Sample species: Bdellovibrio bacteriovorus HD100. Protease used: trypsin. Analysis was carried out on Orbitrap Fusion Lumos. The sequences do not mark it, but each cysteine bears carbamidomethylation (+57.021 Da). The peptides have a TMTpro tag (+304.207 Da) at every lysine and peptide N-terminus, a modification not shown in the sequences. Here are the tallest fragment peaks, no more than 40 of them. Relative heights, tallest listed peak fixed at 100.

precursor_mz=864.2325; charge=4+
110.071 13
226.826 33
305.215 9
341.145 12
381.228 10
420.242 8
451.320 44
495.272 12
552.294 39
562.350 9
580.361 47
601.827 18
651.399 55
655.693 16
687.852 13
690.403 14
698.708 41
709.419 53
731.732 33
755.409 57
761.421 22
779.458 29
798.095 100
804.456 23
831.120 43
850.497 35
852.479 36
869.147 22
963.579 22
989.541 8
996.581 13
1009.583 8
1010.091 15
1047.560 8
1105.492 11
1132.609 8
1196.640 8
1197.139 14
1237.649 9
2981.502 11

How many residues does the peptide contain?
The peptide is 23 residues long.

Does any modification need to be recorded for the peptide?
Negative.

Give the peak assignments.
{"110.071": "imm(H)", "305.215": "cleaved tag", "381.228": "y4-H2O++", "420.242": "b1", "451.320": "y1", "495.272": "b6++", "552.294": "b7++", "562.350": "y2-H2O", "580.361": "y2", "601.827": "b8++", "651.399": "y3", "655.693": "b12+++", "698.708": "b13+++", "731.732": "b14+++", "755.409": "b15+++", "779.458": "y4", "798.095": "b16+++", "831.120": "b17+++", "850.497": "y5", "852.479": "b5", "963.579": "y6", "989.541": "b6", "1047.560": "b13++", "1132.609": "b15++", "1196.640": "b16++", "1197.139": "b16++ iso1"}

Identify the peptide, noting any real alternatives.
DFTIAHNVNSKEEVAQVLAQAEK, probability 0.99

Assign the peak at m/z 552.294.
The m/z 552.294 peak is b7++, meaning the first 7 residues (DFTIAHN), charge 2+.

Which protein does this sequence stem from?
VOC domain-containing protein (Bd3632, Q6MHB8), residues 78 to 100.

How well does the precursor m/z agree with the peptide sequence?
-2.2 ppm, based on a calculated m/z of 864.2344.